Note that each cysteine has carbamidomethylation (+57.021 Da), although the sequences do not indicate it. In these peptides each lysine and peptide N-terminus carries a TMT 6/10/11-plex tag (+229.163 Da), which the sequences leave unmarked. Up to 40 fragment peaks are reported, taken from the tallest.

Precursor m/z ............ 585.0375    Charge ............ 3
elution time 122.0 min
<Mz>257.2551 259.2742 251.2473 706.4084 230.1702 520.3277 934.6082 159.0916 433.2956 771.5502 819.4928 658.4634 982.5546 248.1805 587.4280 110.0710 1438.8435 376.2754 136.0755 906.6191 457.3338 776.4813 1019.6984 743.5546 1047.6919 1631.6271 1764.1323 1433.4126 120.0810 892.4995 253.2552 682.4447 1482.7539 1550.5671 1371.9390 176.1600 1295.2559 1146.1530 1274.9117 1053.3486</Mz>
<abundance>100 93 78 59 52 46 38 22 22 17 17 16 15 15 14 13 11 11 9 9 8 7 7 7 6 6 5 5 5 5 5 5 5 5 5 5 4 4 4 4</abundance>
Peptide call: KAIYIWSGK (99%)
Precursor mass error: +0.0 ppm
Residues the ladder does not order: none
Annotated peaks:
mz,ion
376.2754,y1
433.2956,y2
520.3277,y3
706.4084,y4
819.4928,y5
982.5546,y6
587.4280,b1
658.4634,b2
771.5502,b3
934.6082,b4
1047.6919,b5
743.5546,a3
906.6191,a4
1019.6984,a5
136.0755,imm. Y
159.0916,imm. W
230.1702,cleaved tag

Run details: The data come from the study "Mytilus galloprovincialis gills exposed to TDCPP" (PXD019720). The origin of the sample is Mytilus galloprovincialis. Sample conditions: run type: fraction series; material: gills; mixed conditions: control, solvent control (acetone) and TDCPP 10 µg/L at 7 and 28 days; extract: high pH reversed-phase peptide fraction; fraction: fraction 8. Peptides were produced with trypsin as the protease. MS used: LTQ Orbitrap Elite.